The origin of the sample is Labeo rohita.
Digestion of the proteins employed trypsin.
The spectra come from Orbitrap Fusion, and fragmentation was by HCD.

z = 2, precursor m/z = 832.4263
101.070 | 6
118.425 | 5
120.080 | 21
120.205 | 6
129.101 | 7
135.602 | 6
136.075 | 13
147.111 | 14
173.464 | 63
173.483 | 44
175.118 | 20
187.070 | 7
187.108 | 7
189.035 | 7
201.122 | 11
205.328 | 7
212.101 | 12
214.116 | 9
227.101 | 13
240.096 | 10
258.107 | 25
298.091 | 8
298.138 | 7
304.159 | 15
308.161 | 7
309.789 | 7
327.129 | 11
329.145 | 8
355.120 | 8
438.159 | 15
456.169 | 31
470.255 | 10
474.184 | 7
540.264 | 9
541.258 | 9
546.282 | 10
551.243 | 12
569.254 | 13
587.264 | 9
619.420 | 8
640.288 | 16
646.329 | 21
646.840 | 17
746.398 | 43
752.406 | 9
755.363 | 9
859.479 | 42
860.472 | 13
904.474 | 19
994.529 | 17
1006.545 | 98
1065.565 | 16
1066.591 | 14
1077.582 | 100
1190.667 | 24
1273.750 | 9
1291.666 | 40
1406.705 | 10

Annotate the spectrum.
120.080 imm F; 175.118 y1; 187.070 b2; 201.122 int(IS); 240.096 b3-H2O; 258.107 b3; 304.159 y2; 355.120 b4-H2O; 456.169 b5-H2O; 474.184 b5; 546.282 y4; 569.254 b6-H2O; 587.264 b6; 640.288 b7-H2O; 746.398 y6; 859.479 y7; 1006.545 y8; 1077.582 y9; 1190.667 y10

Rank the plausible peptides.
EGADTLAFISLLEER
Assignment confidence: 90%

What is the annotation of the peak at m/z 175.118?
m/z 175.118 is labelled y1, which refers to the last residue (R), charge 1+.

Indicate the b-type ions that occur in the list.
b2, b3, b5 and b6.